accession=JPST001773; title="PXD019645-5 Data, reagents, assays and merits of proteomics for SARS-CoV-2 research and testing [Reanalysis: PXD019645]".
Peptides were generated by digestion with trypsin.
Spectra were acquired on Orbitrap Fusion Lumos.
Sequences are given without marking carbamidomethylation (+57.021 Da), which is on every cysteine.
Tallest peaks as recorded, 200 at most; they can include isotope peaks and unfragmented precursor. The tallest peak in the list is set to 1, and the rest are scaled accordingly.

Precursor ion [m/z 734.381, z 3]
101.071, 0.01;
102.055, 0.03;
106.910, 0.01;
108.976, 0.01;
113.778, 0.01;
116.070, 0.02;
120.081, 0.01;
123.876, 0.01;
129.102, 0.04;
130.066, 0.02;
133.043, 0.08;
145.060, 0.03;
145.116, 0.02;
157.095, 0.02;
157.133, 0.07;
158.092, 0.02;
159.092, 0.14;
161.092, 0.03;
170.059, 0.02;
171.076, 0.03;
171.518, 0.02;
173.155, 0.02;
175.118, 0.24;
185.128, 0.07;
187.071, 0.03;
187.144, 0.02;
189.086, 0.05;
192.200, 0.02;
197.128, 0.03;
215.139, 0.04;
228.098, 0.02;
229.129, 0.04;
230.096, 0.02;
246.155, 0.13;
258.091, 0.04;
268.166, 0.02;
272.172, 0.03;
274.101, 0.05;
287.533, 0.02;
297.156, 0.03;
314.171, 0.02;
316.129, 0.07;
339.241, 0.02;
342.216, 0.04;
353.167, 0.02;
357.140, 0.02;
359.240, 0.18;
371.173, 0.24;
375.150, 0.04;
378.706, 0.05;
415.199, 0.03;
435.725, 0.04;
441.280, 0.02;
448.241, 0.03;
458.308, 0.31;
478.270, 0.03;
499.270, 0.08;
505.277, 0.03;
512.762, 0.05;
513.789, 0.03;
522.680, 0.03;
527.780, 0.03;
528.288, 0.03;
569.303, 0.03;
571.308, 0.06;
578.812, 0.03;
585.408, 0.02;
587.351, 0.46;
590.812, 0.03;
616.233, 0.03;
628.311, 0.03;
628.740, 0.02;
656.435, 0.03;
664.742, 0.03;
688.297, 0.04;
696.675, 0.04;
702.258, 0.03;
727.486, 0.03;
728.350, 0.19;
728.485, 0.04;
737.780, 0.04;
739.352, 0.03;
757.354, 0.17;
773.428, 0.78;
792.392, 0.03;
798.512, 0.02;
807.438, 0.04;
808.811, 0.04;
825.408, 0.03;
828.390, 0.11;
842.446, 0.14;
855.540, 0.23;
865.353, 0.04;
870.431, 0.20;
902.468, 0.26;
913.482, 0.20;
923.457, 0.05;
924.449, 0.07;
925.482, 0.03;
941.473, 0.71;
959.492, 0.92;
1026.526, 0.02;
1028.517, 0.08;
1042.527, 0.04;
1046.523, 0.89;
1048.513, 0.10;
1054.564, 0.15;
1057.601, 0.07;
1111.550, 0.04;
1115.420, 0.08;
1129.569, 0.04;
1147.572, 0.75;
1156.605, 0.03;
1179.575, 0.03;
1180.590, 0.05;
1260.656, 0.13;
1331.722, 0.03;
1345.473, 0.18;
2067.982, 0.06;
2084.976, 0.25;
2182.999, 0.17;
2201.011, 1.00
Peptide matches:
1) CPIKEEIALTSGEWEVLAR, 99%
Mods: only the fixed ones
Formula: C97H157N25O31S
Calculated mass: 2200.1198 Da
Intensity explained: 67%
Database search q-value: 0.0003
Assignments:
y1+ 175.118
y2+ 246.155
y3+ 359.240
y4+ 458.308
y5+ 587.351
y6+ 773.428
y7+ 902.468
y8+ 959.492
y9+ 1046.523
y10+ 1147.572
y11+ 1260.656
b2+ 258.091
b3+ 371.173
b4+ 499.270
b5+ 628.311
b6+ 757.354
b7+ 870.431
b7++ 435.725
b8+ 941.473
b9+ 1054.564
b9++ 527.780
y1-NH3+ 158.092
y2-NH3+ 229.129
y3-NH3+ 342.216
y4-NH3+ 441.280
y6-NH3++ 378.706
y9-H2O+ 1028.517
y10-H2O+ 1129.569
b3-H2O+ 353.167
b8-H2O+ 923.457
b8-NH3+ 924.449
b10-H2O++ 569.303
a1+ 133.043
a2+ 230.096
a7+ 842.446
a8+ 913.482
int. SG 145.060
int. IA-CO 157.133
int. TS-CO 161.092
int. TS-H2O 171.076
int. IA 185.128
int. GE 187.071
int. LT-CO 187.144
int. TS 189.086
int. LT-H2O 197.128
int. LT 215.139
int. SGE 274.101
int. EIA 314.171
int. EW 316.129
int. PIK 339.241
int. TSGE 375.150
int. WEV 415.199
imm E 102.055
imm W 159.092